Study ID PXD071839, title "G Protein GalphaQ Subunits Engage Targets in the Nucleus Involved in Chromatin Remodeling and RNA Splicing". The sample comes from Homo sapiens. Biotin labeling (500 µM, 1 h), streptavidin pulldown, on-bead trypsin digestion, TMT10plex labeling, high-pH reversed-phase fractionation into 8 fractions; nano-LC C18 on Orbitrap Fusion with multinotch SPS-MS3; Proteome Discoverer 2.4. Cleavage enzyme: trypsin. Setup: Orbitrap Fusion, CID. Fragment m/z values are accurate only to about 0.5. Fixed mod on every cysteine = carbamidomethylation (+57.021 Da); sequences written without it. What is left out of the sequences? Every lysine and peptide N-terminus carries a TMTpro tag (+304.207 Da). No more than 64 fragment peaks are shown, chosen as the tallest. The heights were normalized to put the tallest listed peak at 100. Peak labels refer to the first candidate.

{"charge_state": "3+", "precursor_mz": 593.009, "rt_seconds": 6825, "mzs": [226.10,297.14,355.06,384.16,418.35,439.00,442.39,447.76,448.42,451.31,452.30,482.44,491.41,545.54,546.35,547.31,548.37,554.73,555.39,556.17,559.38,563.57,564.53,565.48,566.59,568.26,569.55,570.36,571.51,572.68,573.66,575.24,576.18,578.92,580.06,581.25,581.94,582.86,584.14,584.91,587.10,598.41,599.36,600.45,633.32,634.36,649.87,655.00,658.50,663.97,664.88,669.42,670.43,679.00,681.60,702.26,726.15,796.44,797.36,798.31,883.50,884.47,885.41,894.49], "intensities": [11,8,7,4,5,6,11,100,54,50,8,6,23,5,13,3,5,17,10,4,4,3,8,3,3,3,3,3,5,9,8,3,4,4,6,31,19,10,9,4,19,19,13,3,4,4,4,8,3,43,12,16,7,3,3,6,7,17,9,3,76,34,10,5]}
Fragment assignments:
451.31  y1
226.10  y1(2+)
598.41  y2
669.42  y3
894.49  y5
447.76  y5(2+)
491.41  y6(2+)
572.68  y7(2+)
418.35  b1
546.35  b2
633.32  b3
796.44  b4
883.50  b5
442.39  b5(2+)
554.73  b7(2+)
663.97  b9(2+)
581.25  b8-H2O(2+)
587.10  precursor-H2O(3+)
452.30  y1 iso1
547.31  b2 iso1
670.43  y3 iso1
797.36  b4 iso1
884.47  b5 iso1
Best candidate: IQSYSPQAFK
Certainty: near certain
Modified residues: only the fixed ones | Formula: C70[13C]14H131N15[15N]4O22 | Calculated monoisotopic mass: 1776.0067 Da | Bond coverage: 8 of 9 | Protein: Serine/threonine-protein kinase LATS1 (LATS1, O95835) | Protein positions: 631-640 | Order taken from the database: P6-Q7